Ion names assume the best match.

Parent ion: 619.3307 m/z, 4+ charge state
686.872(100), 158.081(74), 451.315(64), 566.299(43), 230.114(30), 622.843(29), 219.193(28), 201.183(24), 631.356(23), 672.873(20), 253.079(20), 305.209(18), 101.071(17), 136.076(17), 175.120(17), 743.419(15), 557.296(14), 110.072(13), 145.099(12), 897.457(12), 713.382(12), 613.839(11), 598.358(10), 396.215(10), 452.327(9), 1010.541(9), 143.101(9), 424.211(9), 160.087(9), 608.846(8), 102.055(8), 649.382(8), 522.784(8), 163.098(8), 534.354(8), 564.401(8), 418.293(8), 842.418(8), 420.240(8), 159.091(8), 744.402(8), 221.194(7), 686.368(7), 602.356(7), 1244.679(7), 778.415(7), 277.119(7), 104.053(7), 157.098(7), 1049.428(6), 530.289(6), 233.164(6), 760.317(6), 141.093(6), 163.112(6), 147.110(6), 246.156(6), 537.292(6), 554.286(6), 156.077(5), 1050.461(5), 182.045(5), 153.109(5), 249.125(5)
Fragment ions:
mz,ion
451.315,y1
598.358,y2
713.382,y3
842.418,y4
420.240,b1
522.784,b6++
566.299,b7++
1244.679,b8
622.843,b8++
686.872,b9++
743.419,b10++
534.354,y2-CH4SO
649.382,y3-CH4SO
557.296,b7-H2O++
613.839,b8-H2O++
101.071,Imm-Q
102.055,Imm-E
104.053,Imm-M
First choice: (itraq8)-DRPIEESLQLFEDM(ox)K(itraq8) - confident
Modified residues: an iTRAQ 8-plex tag on the N-terminus, oxidation on M14 and an iTRAQ 8-plex tag on K15
Calculated mass: 2473.2984 Da
Mass error: -1.9 ppm
Cleavages seen: 10 of 14
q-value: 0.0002
Source protein: glutamine--tRNA ligase (C7M84_002132, A0A3R7MCN6)
Precursor neutral mass: 2473.294 Da

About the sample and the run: The sample material stems from Penaeus vannamei. Sample conditions: material: hepatopancreas; treatment: white spot syndrome virus infection; time: 12 h post infection. For digestion, trypsin was used. Measured on Q Exactive HF.